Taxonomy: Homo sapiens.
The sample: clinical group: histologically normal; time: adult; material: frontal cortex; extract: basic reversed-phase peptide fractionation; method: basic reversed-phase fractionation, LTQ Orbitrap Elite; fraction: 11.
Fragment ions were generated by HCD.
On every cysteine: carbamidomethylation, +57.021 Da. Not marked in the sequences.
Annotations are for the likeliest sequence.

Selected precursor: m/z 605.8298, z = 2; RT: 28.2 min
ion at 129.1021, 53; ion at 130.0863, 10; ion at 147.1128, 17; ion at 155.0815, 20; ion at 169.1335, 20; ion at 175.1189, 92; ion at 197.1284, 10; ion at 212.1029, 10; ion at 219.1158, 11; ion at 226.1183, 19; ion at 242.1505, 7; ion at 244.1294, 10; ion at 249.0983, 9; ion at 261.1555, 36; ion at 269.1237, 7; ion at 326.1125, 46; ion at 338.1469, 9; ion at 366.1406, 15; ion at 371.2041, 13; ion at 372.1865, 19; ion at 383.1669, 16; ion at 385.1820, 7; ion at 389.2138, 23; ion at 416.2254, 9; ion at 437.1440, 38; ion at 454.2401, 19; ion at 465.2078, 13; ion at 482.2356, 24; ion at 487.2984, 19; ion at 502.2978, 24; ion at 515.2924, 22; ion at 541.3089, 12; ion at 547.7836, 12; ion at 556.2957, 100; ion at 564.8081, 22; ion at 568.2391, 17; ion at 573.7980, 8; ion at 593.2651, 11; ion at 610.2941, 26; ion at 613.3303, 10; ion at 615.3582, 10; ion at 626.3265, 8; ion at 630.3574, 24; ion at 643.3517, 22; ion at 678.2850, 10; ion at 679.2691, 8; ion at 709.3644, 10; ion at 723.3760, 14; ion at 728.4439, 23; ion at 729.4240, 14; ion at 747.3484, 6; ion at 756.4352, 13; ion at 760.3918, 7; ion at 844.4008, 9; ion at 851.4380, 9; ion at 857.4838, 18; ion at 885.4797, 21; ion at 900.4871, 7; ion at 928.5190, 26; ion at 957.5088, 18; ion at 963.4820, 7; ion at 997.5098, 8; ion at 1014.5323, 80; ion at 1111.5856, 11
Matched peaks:
y_1 +K 147.1128
y_2 +N 261.1555
y_3 +Q 389.2138
y_4 +I 502.2978
y_5 +Q 630.3574
y_6 +V 729.4240
y_8 +GN 900.4871
y_9 +G 957.5088
y_10 +G 1014.5323
y_11 +P 1111.5856
y_11^2 556.2957
b_2 +VP 197.1284
b_6 482.2356
b_8 +VQ 709.3644
y_1-18 129.1021
y_1-17 130.0863
y_2-17 244.1294
y_3-18 371.2041
y_3-17 372.1865
y_5-17 613.3303
y_10-17 997.5098
y_11-17^2 547.7836
b_6-17 465.2078
a_2 169.1335
a_6 454.2401
int. PG 155.0815
int. PGG 212.1029
int. QI 242.1505
int. PGGG 269.1237
int. PGGGN 383.1669
Top candidate: VPGGGNVQIQNK - very strong
Mods: none
Molecular formula: C51H87N17O17
Theoretical neutral mass: 1209.6466 Da
Error: -1.3 ppm
Backbone bonds with an ion: 10 of 11
Protein: Microtubule-associated protein 4 (MAP4, P27816)
Species: Homo sapiens
Precursor neutral mass: 1209.645 Da